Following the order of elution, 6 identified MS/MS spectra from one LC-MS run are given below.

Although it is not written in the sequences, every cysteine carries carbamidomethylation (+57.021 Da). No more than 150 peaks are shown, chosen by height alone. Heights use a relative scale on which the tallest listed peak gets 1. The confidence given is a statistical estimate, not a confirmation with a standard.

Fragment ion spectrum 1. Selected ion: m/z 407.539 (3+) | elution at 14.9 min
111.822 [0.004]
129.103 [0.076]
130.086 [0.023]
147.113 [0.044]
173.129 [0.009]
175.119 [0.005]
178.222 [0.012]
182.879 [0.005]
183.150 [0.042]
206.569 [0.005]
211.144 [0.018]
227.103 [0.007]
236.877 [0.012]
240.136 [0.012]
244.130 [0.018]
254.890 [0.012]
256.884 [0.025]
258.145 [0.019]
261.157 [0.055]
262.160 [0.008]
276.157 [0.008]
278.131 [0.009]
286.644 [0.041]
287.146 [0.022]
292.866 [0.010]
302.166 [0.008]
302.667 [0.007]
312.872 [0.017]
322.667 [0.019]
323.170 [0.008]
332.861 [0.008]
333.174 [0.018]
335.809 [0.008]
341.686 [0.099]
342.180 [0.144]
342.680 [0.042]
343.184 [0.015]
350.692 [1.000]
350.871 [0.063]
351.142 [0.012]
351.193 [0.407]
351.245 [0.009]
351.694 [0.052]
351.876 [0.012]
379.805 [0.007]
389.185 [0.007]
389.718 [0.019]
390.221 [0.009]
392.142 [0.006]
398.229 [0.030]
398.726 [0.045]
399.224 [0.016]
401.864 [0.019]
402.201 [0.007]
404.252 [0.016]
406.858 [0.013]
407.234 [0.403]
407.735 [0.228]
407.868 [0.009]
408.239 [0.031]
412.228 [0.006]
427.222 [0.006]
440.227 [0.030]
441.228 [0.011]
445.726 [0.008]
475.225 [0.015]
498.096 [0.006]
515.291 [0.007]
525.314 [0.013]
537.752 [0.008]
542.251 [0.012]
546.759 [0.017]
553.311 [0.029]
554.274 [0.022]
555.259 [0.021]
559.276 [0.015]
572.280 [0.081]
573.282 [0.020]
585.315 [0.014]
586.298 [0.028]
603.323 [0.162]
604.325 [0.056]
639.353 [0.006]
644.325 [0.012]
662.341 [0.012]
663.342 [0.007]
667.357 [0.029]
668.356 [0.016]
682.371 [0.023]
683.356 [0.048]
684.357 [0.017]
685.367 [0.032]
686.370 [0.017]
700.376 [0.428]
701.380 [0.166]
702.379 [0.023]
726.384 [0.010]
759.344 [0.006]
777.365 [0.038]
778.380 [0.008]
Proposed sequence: KDSLDEEKEK
Est. probability: 90%
Alternatives: n/a
Elemental formula: C50H85N13O22
Residues the ladder does not order: none
Matched peaks: y1 (147.113) | y2 (276.157) | y3 (404.252) | y5 (662.341) | y6 (777.365) | y6 2+ (389.185) | y7 2+ (445.726) | y9 2+ (546.759) | b2 (244.130) | b5 (559.276) | b9 2+ (537.752) | y1-H2O (129.103) | y1-NH3 (130.086) | y2-H2O (258.145) | y4-H2O (515.291) | y5-H2O (644.325) | y5-H2O 2+ (322.667) | b2-NH3 (227.103) | b4-NH3 (427.222) | b5-NH3 (542.251) | precursor-NH3 3+ (401.864) | y5-H2O 2+ 13C (323.170) | precursor-NH3 3+ 13C (402.201) | y5 13C (663.342)

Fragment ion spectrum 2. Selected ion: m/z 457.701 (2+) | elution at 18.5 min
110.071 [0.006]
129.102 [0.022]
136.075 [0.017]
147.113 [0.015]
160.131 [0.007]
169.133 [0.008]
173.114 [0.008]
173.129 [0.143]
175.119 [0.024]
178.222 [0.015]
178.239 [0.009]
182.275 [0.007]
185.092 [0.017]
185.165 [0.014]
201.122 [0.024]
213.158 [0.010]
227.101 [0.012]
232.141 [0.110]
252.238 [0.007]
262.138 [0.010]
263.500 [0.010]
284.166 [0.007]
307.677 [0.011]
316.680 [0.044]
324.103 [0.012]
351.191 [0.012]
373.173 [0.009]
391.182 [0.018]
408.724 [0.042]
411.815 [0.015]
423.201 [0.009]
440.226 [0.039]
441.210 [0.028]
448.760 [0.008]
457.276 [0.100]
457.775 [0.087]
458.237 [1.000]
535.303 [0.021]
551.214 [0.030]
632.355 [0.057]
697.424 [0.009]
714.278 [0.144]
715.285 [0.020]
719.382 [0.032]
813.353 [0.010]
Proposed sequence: TVYCEDK
Est. probability: 99%
Alternatives: n/a
Elemental formula: C38H59N9O15S
Residues the ladder does not order: none
Matched peaks: y1 (147.113) | y2 (262.138) | y3 (391.182) | y4 (551.214) | y5 (714.278) | y6 (813.353) | b2 (201.122) | y1-H2O (129.102) | y3-H2O (373.173) | a2 (173.129) | Imm-Y (136.075) | y5 13C (715.285)

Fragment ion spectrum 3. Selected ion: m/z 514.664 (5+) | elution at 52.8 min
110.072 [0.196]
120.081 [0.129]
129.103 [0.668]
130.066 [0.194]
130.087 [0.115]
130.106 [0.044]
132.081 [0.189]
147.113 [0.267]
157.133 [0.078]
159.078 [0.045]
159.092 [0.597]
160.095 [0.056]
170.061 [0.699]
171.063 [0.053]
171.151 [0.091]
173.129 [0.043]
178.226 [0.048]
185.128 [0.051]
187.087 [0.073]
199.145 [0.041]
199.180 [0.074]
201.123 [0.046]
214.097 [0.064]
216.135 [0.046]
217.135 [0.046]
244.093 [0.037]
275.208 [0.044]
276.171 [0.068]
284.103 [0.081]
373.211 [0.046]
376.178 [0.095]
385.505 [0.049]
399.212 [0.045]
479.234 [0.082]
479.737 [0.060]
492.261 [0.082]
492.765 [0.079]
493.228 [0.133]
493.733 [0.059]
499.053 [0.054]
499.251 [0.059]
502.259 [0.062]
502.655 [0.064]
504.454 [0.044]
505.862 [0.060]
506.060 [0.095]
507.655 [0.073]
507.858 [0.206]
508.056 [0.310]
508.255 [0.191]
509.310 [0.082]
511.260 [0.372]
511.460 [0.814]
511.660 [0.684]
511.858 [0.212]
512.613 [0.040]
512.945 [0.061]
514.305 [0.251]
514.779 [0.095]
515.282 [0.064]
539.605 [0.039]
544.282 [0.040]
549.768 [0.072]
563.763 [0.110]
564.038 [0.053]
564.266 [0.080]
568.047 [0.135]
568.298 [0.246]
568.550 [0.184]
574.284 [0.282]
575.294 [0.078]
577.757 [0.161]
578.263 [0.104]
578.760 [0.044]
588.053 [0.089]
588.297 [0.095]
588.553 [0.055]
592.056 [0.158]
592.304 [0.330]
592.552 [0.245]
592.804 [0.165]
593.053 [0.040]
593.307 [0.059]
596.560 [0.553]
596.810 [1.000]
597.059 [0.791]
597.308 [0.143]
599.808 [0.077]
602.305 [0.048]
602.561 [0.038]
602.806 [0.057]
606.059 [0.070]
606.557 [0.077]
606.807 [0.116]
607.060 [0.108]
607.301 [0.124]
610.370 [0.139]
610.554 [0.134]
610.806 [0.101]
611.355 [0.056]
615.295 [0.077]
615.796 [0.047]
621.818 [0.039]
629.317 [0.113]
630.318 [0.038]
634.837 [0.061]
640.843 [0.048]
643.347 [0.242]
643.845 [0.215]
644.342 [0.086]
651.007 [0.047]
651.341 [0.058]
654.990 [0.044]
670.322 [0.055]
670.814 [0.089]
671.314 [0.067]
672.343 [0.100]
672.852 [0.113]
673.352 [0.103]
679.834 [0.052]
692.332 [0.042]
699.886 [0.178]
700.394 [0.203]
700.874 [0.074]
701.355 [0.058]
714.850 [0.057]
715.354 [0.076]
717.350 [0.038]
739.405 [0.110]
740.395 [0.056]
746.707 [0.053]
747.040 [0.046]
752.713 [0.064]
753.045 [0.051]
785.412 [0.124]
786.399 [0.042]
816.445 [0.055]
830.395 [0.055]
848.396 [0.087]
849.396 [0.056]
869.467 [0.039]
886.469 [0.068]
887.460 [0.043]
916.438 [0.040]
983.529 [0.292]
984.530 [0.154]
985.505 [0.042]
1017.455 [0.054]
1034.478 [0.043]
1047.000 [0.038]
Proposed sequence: WNYRPESTHLSSKPFETSFKK
Est. probability: 90%
Alternatives: n/a
Elemental formula: C118H173N31O34
Residues the ladder does not order: W1-P5, E6-T8, S11-K13, E16-T17, S18-F19
Matched peaks: y1 (147.113) | y2 (275.208) | y4 (509.310) | y6 (739.405) | y7 (886.469) | y8 (983.529) | y8 2+ (492.261) | y11 2+ (643.347) | y12 2+ (699.886) | y13 3+ (512.613) | b5 (717.350) | b8 (1034.478) | y1-H2O (129.103) | y1-NH3 (130.087) | y11-NH3 2+ (634.837) | b2-NH3 (284.103) | b8-NH3 (1017.455) | b9-NH3 2+ (577.757) | precursor-NH3 5+ (511.260) | Imm-H (110.072) | Imm-F (120.081) | Imm-W (159.092) | y1-H2O 13C (130.106) | Imm-W 13C (160.095) | y8 2+ 13C (492.765) | precursor-NH3 5+ 13C (511.460) | precursor-NH3 5+ 13C2 (511.660) | precursor-NH3 5+ 13C3 (511.858) | y13 3+ 13C (512.945) | b9-NH3 2+ 13C (578.263) | b9-NH3 2+ 13C2 (578.760) | y11 2+ 13C (643.845) | y11 2+ 13C2 (644.342) | y12 2+ 13C (700.394) | y8 13C (984.530)

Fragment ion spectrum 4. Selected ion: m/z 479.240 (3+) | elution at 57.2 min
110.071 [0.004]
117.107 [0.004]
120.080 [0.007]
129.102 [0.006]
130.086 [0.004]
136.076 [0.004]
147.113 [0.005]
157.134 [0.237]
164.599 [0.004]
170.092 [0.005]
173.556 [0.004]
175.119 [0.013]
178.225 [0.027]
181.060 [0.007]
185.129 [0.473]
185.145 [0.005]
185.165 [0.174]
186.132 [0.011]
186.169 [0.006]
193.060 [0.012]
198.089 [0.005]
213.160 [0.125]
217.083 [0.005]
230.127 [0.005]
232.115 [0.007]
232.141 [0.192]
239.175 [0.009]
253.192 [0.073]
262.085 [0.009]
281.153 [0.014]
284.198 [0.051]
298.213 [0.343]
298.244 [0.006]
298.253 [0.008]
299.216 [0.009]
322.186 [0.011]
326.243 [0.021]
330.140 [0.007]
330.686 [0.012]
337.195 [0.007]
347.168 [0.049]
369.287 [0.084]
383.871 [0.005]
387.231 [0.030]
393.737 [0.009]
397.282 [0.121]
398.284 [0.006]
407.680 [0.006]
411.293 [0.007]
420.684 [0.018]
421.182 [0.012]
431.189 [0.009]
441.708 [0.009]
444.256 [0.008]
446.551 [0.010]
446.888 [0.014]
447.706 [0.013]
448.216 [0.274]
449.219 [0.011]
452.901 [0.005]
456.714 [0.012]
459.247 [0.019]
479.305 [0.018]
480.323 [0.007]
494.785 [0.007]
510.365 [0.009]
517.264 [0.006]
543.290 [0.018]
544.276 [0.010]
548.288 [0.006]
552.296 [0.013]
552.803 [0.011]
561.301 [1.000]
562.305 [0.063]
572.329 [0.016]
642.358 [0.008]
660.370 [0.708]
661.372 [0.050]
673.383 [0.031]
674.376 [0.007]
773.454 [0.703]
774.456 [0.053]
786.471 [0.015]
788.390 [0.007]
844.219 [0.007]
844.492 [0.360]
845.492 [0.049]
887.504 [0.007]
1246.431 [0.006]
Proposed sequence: NM(+15.99)ADTTLTLHFR
Est. probability: 90%
Alternatives: n/a
Elemental formula: C61H98N18O20S
Residues the ladder does not order: N1-M2
Matched peaks: y1 (175.119) | y2 (322.186) | y3 (459.247) | y3 2+ (230.127) | y4 (572.329) | y5 (673.383) | y5 2+ (337.195) | y6 (786.471) | y6 2+ (393.737) | y7 (887.504) | y7 2+ (444.256) | y8 2+ (494.785) | y9 2+ (552.296) | b2 (262.085) | y9-H2O 2+ (543.290) | b2-CH4SO (198.089) | Imm-H (110.071) | Imm-F (120.080) | y9 2+ 13C (552.803)
Probable second peptide in the scan: IALVITDGR (2+), giving b2 (185.129) | y2 (232.141) | b3 (298.213) | y3 (347.168) | b4 (397.282) | y4 (448.216) | b5 (510.365) | y5 (561.301) | y6 (660.370) | y7 (773.454) | y8 (844.492)

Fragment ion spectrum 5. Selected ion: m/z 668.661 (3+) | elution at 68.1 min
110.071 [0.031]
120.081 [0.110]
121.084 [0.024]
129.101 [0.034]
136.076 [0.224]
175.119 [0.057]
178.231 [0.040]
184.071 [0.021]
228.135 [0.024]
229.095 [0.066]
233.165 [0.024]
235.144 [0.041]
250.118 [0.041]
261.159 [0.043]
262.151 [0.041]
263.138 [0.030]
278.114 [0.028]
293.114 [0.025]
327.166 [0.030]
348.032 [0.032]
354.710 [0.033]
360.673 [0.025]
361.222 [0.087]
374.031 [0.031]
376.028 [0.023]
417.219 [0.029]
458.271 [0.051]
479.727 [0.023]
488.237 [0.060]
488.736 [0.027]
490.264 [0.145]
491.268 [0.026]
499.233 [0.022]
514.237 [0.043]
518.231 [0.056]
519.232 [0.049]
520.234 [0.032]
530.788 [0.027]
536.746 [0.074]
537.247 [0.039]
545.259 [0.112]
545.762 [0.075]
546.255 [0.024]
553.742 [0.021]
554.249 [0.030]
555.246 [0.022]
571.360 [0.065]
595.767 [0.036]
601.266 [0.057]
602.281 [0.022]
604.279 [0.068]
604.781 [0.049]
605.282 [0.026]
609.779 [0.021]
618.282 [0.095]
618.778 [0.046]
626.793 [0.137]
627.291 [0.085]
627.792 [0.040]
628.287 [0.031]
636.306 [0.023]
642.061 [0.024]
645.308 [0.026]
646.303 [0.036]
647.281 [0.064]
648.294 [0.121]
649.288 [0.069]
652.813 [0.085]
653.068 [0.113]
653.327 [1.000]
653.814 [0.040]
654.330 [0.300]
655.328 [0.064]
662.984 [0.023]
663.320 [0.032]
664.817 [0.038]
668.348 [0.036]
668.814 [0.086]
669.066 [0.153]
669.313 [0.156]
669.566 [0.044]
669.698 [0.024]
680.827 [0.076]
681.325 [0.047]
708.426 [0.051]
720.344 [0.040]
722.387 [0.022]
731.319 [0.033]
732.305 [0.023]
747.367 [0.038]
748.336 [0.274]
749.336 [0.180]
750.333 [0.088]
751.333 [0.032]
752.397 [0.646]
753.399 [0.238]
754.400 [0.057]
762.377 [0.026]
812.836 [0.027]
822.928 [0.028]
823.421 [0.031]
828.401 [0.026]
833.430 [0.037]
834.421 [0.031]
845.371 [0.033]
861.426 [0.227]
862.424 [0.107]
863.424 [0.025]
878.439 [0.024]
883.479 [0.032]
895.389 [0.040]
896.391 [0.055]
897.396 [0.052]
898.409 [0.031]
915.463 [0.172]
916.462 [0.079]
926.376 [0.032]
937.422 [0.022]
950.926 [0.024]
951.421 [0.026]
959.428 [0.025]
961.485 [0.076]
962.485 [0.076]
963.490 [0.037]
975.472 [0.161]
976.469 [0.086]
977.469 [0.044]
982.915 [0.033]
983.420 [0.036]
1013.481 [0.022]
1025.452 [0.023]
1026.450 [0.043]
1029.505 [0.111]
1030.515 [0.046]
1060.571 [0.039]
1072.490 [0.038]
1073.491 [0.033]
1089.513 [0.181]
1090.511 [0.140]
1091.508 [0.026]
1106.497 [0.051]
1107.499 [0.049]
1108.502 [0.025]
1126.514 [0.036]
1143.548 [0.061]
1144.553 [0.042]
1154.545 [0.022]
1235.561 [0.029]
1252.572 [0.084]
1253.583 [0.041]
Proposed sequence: NNRESFLNNYVYEVSR
Est. probability: 99%
Alternatives: n/a
Elemental formula: C87H130N26O29
Residues the ladder does not order: R3-E4
Matched peaks: y1 (175.119) | y2 (262.151) | y3 (361.222) | y4 (490.264) | y5 (653.327) | y5 2+ (327.166) | y6 (752.397) | y7 (915.463) | y8 (1029.505) | y9 (1143.548) | b2 (229.095) | b4 (514.237) | b5 (601.266) | b6 (748.336) | b7 (861.426) | b8 (975.472) | b8 2+ (488.237) | b9 (1089.513) | b9 2+ (545.259) | b10 (1252.572) | b10 2+ (626.793) | y5-NH3 (636.306) | y9-NH3 (1126.514) | b6-NH3 (731.319) | b8-NH3 2+ (479.727) | b9-NH3 (1072.490) | b9-NH3 2+ (536.746) | b10-NH3 (1235.561) | b10-NH3 2+ (618.282) | a6 (720.344) | a7 (833.430) | precursor-NH3 3+ (662.984) | LN internal (228.135) | FL-CO internal (233.165) | YV-CO internal (235.144) | NY-CO internal (250.118) | FL internal (261.159) | YV internal (263.138) | NY internal (278.114) | YE internal (293.114) | YVYE internal (555.246) | Imm-F (120.081) | Imm-Y (136.076) | Imm-F 13C (121.084) | b8 2+ 13C (488.736) | y4 13C (491.268) | b9-NH3 2+ 13C (537.247) | b9 2+ 13C (545.762) | b10 2+ 13C (627.291) | b10 2+ 13C2 (627.792) | y5 13C (654.330) | y5 13C2 (655.328) | precursor-NH3 3+ 13C (663.320) | b6 13C (749.336) | b6 13C2 (750.333) | b6 13C3 (751.333) | y6 13C (753.399) | y6 13C2 (754.400) | b7 13C (862.424) | b7 13C2 (863.424) | y7 13C (916.462) | b8 13C (976.469) | b8 13C2 (977.469) | y8 13C (1030.515) | b9-NH3 13C (1073.491) | b9 13C (1090.511) | b9 13C2 (1091.508) | y9 13C (1144.553) | b10 13C (1253.583)

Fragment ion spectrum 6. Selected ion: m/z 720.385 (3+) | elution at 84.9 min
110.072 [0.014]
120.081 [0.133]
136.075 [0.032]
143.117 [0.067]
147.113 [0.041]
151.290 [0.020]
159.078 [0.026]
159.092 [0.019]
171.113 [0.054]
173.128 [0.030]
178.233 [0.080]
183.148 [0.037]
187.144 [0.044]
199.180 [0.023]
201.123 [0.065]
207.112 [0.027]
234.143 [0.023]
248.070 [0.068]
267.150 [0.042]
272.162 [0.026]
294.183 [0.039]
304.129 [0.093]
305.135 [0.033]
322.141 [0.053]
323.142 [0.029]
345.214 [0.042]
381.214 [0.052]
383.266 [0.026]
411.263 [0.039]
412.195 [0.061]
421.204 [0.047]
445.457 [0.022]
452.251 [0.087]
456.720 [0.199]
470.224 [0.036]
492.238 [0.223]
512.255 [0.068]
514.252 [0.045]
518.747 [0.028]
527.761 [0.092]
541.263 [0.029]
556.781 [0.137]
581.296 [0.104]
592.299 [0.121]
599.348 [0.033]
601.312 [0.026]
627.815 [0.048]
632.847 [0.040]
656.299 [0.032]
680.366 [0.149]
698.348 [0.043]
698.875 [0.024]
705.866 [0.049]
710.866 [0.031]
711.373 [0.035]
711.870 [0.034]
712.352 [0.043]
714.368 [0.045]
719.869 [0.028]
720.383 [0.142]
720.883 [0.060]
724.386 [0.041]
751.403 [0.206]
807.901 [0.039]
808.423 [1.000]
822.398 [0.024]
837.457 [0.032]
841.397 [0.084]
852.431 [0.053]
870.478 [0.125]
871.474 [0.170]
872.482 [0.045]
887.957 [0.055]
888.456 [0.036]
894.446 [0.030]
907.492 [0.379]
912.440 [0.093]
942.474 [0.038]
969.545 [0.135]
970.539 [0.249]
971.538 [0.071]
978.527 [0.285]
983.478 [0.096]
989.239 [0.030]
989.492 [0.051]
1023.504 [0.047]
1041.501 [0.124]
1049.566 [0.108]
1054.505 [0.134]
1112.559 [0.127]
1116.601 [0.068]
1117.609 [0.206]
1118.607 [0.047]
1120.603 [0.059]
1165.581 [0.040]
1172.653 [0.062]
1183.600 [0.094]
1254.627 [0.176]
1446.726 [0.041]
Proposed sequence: AVTIASAVNCPLYVVHVMSK
Est. probability: 90%
Alternatives: n/a
Elemental formula: C96H159N25O27S2
Residues the ladder does not order: A1-V2, S6-V8, N9-C10, P11-V15, H16-M18
Matched peaks: y1 (147.113) | y2 (234.143) | y5 (601.312) | y10 (1172.653) | y12 (1446.726) | y15 2+ (852.431) | y16 2+ (887.957) | b2 (171.113) | b3 (272.162) | a2 (143.117) | precursor 3+ (720.383) | Imm-H (110.072) | Imm-Y (136.075) | y16 2+ 13C (888.456)
Probable second peptide in the scan: LSPITSDPTEAAAVGAVEASFK (3+), giving b2 (201.123) | y2 (294.183) | y3 (381.214) | b4 (411.263) | y4 (452.251) | y5 (581.296) | y6 (680.366) | b7 (714.368) | y7 (751.403) | y8 (808.423) | y9 (907.492) | y10 (978.527) | y11 (1049.566) | y12 (1120.603) | b13 (1254.627)

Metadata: Protease used: trypsin. Acquisition details: instrument Orbitrap Fusion Lumos, fragmentation HCD.